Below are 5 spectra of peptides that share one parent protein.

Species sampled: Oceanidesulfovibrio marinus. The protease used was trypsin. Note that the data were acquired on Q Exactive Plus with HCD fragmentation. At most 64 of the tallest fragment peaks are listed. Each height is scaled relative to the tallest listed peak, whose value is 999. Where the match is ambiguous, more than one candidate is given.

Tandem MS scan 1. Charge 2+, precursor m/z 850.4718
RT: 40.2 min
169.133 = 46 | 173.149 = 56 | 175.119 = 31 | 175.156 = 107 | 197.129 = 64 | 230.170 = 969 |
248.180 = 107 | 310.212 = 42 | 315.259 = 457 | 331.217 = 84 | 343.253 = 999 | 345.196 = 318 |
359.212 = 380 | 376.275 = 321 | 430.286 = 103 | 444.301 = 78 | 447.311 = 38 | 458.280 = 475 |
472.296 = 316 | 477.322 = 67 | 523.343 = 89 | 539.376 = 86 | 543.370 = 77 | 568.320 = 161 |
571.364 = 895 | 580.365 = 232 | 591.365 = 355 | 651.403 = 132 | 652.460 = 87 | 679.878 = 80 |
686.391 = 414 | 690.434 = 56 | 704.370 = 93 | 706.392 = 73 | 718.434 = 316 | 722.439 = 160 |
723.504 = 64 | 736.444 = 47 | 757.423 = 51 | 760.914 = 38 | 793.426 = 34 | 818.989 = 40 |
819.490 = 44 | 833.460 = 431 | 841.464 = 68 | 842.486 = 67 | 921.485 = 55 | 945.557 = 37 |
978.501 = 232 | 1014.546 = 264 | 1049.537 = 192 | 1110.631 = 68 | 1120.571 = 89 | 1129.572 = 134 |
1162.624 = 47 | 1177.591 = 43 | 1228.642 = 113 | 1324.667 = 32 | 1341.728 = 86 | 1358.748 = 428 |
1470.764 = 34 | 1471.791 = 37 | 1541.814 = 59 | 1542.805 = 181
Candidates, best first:
- [TMT6plex]-EIVDYQ[Deamidated]AAGFK[TMT6plex] (0.95)
Fragment ions:
230.17,whole tag
331.22,a1
359.21,b1
376.28,y1
444.30,a2
472.30,b2
523.34,y2
543.37,a3
571.36,b3
580.37,y3
651.40,y4
686.39,b4
722.44,y5
841.46,prec-H2O^2
978.50,b6
1014.55,y7
1049.54,b7
1120.57,b8
1129.57,y8
1177.59,b9
1228.64,y9
1324.67,b10
1341.73,y10

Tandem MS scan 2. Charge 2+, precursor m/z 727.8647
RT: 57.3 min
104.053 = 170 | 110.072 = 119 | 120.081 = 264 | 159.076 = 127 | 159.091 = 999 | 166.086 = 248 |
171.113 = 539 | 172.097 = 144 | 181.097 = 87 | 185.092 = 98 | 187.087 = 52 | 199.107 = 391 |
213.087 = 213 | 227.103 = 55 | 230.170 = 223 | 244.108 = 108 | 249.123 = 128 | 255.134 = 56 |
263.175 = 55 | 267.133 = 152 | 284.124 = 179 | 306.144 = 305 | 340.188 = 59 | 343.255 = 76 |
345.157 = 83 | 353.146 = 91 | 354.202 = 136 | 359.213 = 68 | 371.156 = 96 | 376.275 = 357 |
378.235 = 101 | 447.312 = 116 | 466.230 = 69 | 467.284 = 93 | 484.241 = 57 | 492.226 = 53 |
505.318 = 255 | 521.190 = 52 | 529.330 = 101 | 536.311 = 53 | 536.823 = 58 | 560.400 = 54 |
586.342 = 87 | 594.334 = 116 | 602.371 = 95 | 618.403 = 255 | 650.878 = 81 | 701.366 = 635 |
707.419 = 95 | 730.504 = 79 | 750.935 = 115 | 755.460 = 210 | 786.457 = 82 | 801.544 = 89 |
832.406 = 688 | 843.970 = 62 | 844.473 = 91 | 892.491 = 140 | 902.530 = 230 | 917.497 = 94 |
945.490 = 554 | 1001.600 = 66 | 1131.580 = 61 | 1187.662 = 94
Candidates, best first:
- [TMT6plex]-EAGVDMLWGTF (0.99)
Fragment ions:
104.05,Imm-M
120.08,Imm-F
159.08,int. GT
159.09,Imm-W
166.09,y1
230.17,whole tag
244.11,int. WG
249.12,y2-H2O
267.13,y2
306.14,y3-H2O
345.16,int. WGT
359.21,b1
492.23,y4-H2O
586.34,b4
701.37,b5
832.41,b6
917.50,a7
945.49,b7
1131.58,b8

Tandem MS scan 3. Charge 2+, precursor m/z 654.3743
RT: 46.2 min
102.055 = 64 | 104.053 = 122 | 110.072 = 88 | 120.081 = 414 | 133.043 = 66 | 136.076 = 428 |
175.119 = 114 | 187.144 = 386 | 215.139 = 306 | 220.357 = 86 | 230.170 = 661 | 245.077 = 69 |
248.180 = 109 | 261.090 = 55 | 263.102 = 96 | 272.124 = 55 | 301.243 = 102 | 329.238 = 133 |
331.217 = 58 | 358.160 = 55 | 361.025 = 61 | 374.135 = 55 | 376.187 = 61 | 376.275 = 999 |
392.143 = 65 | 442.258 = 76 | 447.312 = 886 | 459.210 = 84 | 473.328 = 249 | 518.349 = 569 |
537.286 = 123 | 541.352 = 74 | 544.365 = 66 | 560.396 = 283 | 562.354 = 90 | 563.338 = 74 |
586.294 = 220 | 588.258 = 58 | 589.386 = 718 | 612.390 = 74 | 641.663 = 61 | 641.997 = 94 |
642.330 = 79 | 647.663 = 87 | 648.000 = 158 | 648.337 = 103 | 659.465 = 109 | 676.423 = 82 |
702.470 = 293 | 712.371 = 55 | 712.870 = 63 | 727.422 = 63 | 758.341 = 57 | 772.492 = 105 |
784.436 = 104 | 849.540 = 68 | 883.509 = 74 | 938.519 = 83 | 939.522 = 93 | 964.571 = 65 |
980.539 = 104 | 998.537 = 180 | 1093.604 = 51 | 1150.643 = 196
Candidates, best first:
- TLEDFLAAAK[TMT6plex] (0.99)
Fragment ions:
102.06,Imm-E
120.08,Imm-F
187.14,a2
215.14,b2
230.17,whole tag
245.08,int. ED
263.10,int. DF
358.16,int. LED
374.14,int. EDF-H2O
376.19,int. DFL
376.28,y1
392.14,int. EDF
447.31,y2
459.21,b4
518.35,y3
589.39,y4
702.47,y5
849.54,y6
964.57,y7
1093.60,y8

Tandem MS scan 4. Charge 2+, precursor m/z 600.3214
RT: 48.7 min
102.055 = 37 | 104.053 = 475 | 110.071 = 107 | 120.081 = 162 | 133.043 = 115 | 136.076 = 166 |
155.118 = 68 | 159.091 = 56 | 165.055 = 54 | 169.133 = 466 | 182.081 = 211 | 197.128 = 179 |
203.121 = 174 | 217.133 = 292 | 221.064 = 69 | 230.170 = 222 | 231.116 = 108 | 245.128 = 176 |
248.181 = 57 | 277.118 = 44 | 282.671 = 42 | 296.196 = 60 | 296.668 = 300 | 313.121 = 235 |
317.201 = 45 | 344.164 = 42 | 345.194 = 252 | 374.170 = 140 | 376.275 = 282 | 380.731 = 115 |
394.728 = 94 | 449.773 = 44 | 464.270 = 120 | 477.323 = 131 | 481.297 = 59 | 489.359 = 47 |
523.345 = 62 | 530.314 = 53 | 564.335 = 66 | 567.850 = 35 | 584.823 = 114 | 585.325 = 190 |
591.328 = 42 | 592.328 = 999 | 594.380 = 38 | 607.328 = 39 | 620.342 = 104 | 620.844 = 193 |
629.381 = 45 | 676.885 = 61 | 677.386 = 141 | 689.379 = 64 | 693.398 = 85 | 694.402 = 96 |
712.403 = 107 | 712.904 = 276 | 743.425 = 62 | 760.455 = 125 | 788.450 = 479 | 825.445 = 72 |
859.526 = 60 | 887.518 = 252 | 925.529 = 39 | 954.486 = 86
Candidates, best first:
- [TMT6plex]-SFQPVVMY (0.99)
Fragment ions:
104.05,Imm-M
120.08,Imm-F
136.08,Imm-Y
182.08,y1
230.17,whole tag
296.20,int. PVV
313.12,y2
317.20,b1
464.27,b2
564.34,a3
592.33,b3
689.38,b4
760.46,a5
788.45,b5
859.53,a6
887.52,b6

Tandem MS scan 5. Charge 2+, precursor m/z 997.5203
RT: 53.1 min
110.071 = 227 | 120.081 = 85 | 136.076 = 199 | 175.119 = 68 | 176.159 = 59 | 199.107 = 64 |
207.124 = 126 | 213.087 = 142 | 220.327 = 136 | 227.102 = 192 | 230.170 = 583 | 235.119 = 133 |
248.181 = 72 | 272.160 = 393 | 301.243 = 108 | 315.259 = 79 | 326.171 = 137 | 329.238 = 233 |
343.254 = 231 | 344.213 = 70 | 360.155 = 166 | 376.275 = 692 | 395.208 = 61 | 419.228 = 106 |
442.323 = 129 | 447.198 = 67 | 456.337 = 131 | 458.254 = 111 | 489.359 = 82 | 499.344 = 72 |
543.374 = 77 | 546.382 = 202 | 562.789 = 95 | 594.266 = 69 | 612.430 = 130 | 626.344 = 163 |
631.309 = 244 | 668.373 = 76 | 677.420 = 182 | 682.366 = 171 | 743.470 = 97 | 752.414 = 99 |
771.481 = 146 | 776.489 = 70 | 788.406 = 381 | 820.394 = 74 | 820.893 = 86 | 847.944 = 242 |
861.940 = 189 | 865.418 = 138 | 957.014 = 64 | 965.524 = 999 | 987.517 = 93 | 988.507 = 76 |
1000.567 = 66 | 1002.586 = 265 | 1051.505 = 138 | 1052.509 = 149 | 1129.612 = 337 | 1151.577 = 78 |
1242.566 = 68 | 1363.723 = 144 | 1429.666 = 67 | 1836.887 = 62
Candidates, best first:
- [TMT6plex]-VLGIMQEEPHPDFPGV (0.99)
Fragment ions:
110.07,Imm-H
120.08,Imm-F
230.17,whole tag
272.16,y3
301.24,a1
329.24,b1
360.16,int. PDF
419.23,y4
442.32,b2
447.20,int. PHPD
499.34,b3
594.27,int. PHPDF
612.43,b4
631.31,y6
682.37,b10^2
743.47,b5
788.41,b12^2
861.94,b13^2
865.42,y8
988.51,prec-H2O^2
1000.57,b7
1129.61,b8
1363.72,b10

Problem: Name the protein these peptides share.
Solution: Tripartite tricarboxylate transporter substrate binding protein (DQK91_02585, A0A6P1ZQS4).

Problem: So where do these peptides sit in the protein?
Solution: SFQPVVMY (113-120), TLEDFLAAAK (137-146), VLGIMQEEPHPDFPGV (217-232), EAGVDMLWGTF (237-247), EIVDYQAAGFK (259-269).

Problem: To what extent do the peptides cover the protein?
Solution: 56 of 316 residues (18%).